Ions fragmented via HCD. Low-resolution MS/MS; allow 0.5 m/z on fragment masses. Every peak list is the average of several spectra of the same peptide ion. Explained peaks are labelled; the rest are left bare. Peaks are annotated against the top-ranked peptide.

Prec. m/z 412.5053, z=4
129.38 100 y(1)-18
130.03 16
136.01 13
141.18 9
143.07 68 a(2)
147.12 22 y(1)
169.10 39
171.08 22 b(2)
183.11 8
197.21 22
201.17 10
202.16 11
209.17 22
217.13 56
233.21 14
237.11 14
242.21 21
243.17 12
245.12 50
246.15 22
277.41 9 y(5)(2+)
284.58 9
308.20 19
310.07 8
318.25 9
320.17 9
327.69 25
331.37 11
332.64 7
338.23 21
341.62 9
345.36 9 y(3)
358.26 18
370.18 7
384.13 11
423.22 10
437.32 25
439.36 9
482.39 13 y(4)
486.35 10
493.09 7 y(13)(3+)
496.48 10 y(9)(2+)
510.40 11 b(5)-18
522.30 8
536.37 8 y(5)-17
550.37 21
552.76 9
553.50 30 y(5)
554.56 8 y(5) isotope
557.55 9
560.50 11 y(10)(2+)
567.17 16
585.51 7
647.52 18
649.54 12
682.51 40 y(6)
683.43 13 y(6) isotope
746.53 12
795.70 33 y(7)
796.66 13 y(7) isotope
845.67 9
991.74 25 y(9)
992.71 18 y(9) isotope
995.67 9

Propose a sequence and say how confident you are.
1) VAPFLKPVIEAHVVK (prob. 99%)